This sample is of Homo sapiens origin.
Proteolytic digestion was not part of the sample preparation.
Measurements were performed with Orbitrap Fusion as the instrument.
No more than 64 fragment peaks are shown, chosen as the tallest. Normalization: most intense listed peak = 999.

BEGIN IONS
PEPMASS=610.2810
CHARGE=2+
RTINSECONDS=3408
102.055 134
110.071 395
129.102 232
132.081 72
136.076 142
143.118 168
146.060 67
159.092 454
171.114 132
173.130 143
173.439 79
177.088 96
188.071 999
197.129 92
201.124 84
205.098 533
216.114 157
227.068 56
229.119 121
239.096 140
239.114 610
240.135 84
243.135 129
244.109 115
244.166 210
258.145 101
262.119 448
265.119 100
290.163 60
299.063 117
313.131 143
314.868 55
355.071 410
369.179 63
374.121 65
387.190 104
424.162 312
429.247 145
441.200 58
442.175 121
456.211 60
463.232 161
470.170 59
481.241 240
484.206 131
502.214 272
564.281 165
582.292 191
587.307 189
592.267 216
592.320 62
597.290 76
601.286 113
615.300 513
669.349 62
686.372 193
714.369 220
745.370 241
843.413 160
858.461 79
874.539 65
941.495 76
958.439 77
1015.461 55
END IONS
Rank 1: KEEDIVEDGW
How sure: high
Runners-up: nothing close
Modifications: none | Calculated mass: 1218.5404 Da | Matched intensity: 35% | Cleavages seen: 8 of 9 | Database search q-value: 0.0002 | Protein's organism: Homo sapiens
Marked peaks: 102.055 = Imm-E | 159.092 = Imm-W | 205.098 = y1 | 240.135 = b2-H2O | 244.109 = y2-H2O | 258.145 = b2 | 262.119 = y2 | 369.179 = b3-H2O | 374.121 = internal-EED | 387.190 = b3 | 484.206 = b4-H2O | 502.214 = b4 | 587.307 = a5 | 597.290 = b5-H2O | 615.300 = b5 | 686.372 = a6 | 714.369 = b6 | 843.413 = b7 | 958.439 = b8 | 1015.461 = b9